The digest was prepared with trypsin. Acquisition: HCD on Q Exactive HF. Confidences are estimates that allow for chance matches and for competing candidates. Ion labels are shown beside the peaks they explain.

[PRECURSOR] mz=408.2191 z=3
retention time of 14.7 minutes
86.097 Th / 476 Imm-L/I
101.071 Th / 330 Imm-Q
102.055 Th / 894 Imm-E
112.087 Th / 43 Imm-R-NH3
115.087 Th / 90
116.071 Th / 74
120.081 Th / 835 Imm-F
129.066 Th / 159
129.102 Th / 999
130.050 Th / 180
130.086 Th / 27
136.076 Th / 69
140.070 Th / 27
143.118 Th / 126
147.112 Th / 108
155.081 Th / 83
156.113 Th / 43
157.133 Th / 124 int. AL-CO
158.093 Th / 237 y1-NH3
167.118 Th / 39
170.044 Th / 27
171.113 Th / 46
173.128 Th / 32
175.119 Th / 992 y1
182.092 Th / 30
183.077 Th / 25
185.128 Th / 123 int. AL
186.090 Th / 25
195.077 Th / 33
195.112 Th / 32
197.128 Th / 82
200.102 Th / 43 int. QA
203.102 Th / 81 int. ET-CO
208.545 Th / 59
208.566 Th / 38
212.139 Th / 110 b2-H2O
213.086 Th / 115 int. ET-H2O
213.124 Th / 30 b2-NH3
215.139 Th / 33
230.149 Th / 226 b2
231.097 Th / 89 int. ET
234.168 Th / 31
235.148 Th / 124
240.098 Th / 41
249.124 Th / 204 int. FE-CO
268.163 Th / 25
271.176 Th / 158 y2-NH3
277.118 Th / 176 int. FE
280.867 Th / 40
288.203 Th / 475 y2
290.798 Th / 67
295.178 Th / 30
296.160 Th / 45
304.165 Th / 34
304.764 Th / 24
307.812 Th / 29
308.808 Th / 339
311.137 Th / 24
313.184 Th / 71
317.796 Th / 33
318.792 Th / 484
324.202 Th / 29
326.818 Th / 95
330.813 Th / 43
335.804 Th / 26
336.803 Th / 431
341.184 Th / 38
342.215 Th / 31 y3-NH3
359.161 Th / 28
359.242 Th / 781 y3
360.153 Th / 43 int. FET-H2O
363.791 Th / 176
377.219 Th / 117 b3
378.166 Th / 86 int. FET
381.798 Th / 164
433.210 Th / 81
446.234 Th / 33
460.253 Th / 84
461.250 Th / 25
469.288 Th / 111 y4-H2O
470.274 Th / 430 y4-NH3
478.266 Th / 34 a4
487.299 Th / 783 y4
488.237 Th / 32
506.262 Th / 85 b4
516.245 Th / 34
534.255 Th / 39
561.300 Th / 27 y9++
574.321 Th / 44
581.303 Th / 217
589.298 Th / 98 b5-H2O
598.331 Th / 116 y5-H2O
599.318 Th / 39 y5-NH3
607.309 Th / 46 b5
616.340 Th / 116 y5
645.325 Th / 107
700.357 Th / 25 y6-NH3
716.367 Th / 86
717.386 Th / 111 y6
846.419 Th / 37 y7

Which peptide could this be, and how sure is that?
TKFETEQALR - 0.99

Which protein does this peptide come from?
Keratin, type I cytoskeletal 17 (KRT17, Q04695), residues 171 to 180; it is shared, with other genes numbering 1.

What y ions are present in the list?
y1, y2, y3, y4, y5, y6, y7 and y9.

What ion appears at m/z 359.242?
m/z 359.242 is identified as y3, representing the last 3 residues (ALR), charge 1+.

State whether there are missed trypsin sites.
After K2; 1 in total.